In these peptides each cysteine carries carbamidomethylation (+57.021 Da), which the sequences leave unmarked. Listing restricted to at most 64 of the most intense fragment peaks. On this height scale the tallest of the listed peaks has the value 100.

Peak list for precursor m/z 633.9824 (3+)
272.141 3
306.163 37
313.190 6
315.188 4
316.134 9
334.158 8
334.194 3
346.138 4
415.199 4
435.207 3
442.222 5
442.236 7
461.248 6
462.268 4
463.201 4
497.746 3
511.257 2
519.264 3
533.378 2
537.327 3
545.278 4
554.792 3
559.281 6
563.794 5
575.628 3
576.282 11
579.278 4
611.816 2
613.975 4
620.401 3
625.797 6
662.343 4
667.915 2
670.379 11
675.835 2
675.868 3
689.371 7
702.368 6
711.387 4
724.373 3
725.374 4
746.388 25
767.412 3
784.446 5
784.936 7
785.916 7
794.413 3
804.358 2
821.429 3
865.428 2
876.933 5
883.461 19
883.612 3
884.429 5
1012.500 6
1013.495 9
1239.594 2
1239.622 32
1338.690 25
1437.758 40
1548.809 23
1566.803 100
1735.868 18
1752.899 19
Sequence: FWEVVNLEHGIDQTGR
Assignment confidence: high
PTMs: none; Precursor error: -1.1 ppm; Bonds covered: 11 of 15; From protein: Tubulin beta-7 chain (TUBB7, P29515); Location: 20-35; Protein's organism: Arabidopsis thaliana; Residues the ladder does not order: N6-L7, Q13-R16
Assignments:
306.163 → a2
313.190 → VVN internal
316.134 → WE internal
334.158 → b2
415.199 → WEV internal
435.207 → a3
442.222 → y8^2
442.236 → EVVN internal
461.248 → y4
463.201 → b3
497.746 → y9-H2O^2
576.282 → y5
689.371 → y6
746.388 → y7
865.428 → y8-H2O
876.933 → y15^2
883.461 → y8
1012.500 → y9
1239.594 → y11
1338.690 → y12
1437.758 → y13
1548.809 → y14-H2O
1566.803 → y14
1735.868 → y15-NH3
1752.899 → y15

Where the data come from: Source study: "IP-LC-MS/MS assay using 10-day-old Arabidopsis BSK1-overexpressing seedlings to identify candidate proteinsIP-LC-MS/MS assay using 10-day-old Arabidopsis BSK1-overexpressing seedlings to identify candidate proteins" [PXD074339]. The sample derives from Arabidopsis thaliana. Conditions of this sample: material: seedlings; time: 10 days; extract: anti-GFP immunoprecipitation. Enzyme used for proteolysis: trypsin. The instrument was timsTOF Pro, and the fragmentation method was CID.